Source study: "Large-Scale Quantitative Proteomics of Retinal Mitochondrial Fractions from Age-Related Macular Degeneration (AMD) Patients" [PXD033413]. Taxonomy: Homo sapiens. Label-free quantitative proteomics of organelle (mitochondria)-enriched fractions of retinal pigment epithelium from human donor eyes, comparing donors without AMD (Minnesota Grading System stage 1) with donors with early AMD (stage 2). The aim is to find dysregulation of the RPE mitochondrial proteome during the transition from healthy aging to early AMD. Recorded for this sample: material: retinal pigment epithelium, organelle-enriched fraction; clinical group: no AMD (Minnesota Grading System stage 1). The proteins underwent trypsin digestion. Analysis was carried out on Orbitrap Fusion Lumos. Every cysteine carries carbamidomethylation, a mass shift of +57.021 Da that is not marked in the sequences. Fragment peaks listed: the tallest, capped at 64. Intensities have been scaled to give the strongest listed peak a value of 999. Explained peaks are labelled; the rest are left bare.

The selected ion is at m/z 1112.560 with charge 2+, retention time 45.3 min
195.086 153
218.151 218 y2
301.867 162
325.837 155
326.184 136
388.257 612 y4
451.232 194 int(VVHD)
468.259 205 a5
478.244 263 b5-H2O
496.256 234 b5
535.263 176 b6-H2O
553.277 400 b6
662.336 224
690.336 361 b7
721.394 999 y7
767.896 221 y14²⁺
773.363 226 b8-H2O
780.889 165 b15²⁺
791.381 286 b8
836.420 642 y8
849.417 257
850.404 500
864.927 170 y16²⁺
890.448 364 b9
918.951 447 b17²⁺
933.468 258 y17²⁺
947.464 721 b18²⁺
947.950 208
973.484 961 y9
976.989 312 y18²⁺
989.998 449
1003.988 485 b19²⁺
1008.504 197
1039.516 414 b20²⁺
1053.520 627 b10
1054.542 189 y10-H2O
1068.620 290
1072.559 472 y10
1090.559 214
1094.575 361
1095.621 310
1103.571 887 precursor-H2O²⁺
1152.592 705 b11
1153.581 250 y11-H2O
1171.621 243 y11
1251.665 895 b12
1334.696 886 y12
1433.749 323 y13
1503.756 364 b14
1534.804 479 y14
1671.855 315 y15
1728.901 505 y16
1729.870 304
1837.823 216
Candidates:
1. TGISHGHTVYVVHDGFEGLAK (99%)
Elemental formula: C100H150N28O30 | Calculated mass: 2223.1073 Da | Intensity explained: 80% | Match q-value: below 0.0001 | Source protein: ATP-dependent 6-phosphofructokinase, liver type (PFKL, P17858) | Residues: 424-444 | Organism: Homo sapiens | Neutral mass: 2223.105 Da | Residues whose order the peaks leave open: T1-I3, F16-E17